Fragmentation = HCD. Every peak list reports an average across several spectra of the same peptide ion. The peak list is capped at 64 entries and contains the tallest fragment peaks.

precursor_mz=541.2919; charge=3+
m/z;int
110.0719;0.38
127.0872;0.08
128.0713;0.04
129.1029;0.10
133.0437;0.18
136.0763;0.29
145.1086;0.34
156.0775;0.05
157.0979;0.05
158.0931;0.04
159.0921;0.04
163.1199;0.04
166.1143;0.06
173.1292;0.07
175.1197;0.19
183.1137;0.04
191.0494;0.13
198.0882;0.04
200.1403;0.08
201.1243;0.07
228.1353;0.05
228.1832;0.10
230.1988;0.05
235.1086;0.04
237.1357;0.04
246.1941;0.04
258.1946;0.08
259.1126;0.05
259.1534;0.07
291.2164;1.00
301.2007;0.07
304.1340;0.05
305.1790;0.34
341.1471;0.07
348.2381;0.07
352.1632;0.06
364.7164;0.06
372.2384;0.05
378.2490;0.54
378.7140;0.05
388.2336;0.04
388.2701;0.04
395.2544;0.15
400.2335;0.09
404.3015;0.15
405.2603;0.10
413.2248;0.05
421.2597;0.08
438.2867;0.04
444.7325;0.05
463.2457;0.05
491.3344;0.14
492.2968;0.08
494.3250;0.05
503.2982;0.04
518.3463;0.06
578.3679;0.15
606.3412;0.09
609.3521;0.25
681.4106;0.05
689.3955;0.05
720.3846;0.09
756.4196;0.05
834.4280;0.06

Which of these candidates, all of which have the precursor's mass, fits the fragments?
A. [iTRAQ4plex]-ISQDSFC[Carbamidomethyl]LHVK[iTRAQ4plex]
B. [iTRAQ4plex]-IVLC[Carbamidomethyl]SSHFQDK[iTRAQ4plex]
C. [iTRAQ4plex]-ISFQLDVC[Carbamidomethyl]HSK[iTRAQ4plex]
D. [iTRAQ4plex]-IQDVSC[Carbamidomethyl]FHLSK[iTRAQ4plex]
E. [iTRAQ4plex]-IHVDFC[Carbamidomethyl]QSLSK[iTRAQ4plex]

The answer is E, [iTRAQ4plex]-IHVDFC[Carbamidomethyl]QSLSK[iTRAQ4plex]. The number of matched b and y ions is 2 for A, 2 for B, 4 for C, 5 for D and 11 for E.

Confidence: near certain, 99%
Peaks accounted for:
y1 291.2164
y2 378.2490
y3 491.3344
y4 578.3679
b1 258.1946
b2 395.2544
b3 494.3250
b4 609.3521
b4++ 305.1790
b5 756.4196
b5++ 378.7140
y5-NH3 689.3955
a1 230.1988
internal SL-CO 173.1292
internal SL-H2O 183.1137
internal SL 201.1243
internal HV 237.1357
internal HVD 352.1632
H immonium 110.0719
C(cam) immonium 133.0437
tag ion 145.1086